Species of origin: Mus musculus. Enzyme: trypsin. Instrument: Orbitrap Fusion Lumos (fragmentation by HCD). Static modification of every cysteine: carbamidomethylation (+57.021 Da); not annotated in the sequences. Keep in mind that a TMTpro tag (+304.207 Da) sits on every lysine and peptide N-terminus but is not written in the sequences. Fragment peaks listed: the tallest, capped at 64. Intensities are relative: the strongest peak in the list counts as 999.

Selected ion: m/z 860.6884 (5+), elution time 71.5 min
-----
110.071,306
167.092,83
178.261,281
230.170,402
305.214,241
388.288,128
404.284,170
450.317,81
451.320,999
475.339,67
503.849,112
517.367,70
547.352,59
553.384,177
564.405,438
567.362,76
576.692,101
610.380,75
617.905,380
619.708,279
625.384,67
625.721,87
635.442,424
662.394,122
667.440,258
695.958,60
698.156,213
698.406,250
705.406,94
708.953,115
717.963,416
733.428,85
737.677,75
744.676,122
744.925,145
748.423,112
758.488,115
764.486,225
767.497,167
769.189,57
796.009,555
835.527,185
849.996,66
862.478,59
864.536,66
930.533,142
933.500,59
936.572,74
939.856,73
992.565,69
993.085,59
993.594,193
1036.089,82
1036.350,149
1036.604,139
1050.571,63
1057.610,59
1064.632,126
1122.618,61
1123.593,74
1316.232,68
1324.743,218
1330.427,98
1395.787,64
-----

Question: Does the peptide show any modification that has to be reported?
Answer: Negative.

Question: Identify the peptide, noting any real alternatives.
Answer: VIKGVEVTVGHEQEEGGKWPYAGTAEAIK
Certainty: 0.99
Close rivals: nothing close

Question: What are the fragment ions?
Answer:
* 451.32 = y1
* 564.41 = y2
* 635.44 = y3
* 764.49 = y4
* 835.53 = y5
* 936.57 = y6
* 993.59 = y7
* 1064.63 = y8
* 1324.74 = y10
* 404.28 = b1
* 517.37 = b2
* 475.34 = b3^2
* 503.85 = b4^2
* 553.38 = b5^2
* 617.91 = b6^2
* 667.44 = b7^2
* 717.96 = b8^2
* 767.50 = b9^2
* 796.01 = b10^2
* 864.54 = b11^2
* 576.69 = b11^3
* 619.71 = b12^3
* 993.09 = b13^2
* 662.39 = b13^3
* 1057.61 = b14^2
* 705.41 = b14^3
* 748.42 = b15^3
* 930.53 = b18^3
* 992.57 = b19^3
* 708.95 = b8-18^2
* 758.49 = b9-18^2
* 547.35 = internal GGK
* 733.43 = internal GGKW
* 110.07 = imm H
* 305.21 = whole tag

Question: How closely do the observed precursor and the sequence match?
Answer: The calculated m/z comes out at 860.6884, for an error of 0.0 ppm.

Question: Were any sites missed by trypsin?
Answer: The missed-cleavage count is 2, with no cut after K3 and K18.